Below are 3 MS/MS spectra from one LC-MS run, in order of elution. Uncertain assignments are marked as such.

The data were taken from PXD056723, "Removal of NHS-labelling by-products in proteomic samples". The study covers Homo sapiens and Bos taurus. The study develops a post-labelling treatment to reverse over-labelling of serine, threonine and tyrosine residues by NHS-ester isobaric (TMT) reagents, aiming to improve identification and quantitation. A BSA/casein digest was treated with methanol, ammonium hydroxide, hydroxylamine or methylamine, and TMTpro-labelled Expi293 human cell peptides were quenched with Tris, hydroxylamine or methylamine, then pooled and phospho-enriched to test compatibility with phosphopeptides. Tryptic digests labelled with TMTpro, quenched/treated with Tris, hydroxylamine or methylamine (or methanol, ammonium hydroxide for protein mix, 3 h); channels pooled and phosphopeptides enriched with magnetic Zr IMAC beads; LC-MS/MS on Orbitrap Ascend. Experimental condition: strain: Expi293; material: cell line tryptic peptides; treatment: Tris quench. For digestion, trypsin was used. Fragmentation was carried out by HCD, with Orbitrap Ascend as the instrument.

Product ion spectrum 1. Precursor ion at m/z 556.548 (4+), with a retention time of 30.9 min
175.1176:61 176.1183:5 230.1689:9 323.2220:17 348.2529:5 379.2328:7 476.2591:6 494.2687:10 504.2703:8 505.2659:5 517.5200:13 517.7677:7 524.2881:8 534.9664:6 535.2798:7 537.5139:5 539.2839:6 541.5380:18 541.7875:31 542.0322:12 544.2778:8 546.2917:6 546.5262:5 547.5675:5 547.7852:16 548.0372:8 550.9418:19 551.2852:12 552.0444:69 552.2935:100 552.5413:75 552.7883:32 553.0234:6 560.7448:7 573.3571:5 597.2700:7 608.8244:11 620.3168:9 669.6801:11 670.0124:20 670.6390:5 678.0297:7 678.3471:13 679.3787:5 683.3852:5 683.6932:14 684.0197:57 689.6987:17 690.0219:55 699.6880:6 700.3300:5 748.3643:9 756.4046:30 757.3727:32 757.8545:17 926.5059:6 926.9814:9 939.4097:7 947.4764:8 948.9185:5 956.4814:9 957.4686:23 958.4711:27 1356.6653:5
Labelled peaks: none made
Candidate: not identified

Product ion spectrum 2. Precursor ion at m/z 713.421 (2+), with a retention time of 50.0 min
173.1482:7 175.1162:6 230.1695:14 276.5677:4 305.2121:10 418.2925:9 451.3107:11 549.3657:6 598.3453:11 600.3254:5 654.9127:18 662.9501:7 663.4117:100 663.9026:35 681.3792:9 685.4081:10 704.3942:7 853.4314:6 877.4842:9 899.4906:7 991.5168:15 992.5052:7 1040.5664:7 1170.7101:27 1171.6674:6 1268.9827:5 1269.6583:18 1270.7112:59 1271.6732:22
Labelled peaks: none made
Candidate: unidentified

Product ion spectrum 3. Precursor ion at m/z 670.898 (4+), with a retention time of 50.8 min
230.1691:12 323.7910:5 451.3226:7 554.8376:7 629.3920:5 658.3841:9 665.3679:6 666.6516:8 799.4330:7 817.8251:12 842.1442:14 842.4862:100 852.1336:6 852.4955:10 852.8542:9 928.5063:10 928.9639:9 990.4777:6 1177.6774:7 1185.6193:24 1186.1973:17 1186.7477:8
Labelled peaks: none made
Candidate: not identified